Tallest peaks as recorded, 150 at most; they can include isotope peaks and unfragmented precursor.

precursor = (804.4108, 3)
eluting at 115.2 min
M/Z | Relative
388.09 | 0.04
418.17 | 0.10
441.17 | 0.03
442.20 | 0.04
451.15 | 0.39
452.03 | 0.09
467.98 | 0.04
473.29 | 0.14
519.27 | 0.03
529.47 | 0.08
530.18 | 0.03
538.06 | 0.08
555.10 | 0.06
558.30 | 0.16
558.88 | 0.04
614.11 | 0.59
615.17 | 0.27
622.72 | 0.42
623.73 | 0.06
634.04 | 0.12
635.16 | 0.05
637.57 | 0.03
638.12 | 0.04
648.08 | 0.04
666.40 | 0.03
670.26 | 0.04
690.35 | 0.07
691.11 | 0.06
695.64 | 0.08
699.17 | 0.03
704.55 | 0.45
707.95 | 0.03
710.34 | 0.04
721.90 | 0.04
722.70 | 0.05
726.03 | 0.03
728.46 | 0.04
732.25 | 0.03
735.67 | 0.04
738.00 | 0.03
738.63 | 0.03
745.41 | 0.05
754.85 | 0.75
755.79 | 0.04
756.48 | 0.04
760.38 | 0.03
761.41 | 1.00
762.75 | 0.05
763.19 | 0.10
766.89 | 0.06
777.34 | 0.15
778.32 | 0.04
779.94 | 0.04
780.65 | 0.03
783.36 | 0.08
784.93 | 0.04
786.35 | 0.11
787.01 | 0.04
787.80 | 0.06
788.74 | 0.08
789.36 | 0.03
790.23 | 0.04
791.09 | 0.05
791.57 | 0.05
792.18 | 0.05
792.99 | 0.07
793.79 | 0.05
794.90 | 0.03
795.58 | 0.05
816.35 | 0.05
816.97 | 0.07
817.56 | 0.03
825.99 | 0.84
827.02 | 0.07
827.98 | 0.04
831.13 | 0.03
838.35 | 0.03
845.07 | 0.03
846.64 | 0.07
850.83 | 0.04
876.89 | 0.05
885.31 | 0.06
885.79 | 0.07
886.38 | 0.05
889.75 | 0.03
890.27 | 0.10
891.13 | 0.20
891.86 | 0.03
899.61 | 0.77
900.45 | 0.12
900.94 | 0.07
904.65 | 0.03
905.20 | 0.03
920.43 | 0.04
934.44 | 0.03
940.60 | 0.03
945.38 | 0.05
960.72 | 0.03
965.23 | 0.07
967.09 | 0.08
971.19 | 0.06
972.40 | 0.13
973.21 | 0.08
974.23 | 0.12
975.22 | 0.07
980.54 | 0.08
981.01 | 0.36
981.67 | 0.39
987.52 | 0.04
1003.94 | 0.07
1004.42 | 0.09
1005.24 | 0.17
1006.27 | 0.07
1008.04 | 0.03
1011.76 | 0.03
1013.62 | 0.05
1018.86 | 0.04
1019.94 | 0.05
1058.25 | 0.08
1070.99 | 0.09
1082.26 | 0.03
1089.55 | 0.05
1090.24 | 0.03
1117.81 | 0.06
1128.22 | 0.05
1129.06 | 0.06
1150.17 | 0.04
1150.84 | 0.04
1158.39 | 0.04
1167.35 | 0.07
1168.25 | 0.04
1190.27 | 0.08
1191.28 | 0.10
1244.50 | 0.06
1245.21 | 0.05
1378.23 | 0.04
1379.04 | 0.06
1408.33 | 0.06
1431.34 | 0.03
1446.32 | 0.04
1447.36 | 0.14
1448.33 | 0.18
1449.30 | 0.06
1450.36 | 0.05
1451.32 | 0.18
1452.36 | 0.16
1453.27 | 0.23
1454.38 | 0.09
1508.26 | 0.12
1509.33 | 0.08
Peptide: [TMTpro]-HIM[Oxidation]ENLGEYNEFYK[TMTpro]
Confidence: 99%
PTMs: a TMTpro tag on the N-terminus, oxidation on M3 and a TMTpro tag on K14 | Molecular formula: C97[13C]14H165N21[15N]4O32S | Monoisotopic mass: 2410.2124 Da | Share of listed intensity explained: 40% | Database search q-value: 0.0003 | Organism: Bacillus phage | Order taken from the database: I2-N5, N10-E11
Peak annotations: 761.41: y3 or b10²⁺, 825.99: b11²⁺, 899.61: b12²⁺, 614.11: y2, 704.55: b9²⁺, 622.72: b8²⁺, 451.15: y1, 981.01: b13²⁺, 615.17: y2+i, 558.30: b7²⁺, 473.29: b5²⁺, 972.40: b13-NH3²⁺ or b13-H2O²⁺, 890.27: y4 or b12-H2O²⁺, 452.03: y1+i, 1004.42: y5, 1058.25: b6, 1244.50: b8, 945.38: b5, 442.20: b1

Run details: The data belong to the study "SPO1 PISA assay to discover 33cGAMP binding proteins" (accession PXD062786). The sample material stems from Bacillus phage SPO1. Conditions of this sample: material: phage-infected cell lysate; extract: soluble protein after heat treatment (PISA); multiplexed conditions: buffer control, 3′3′-cGAMP 200 µM, 3′3′-cGG 200 µM; heat gradient 48–58 °C. Digestion was done with trypsin. Spectra were recorded on Orbitrap Eclipse using CID fragmentation. Low-resolution MS/MS; allow 0.5 m/z on fragment masses.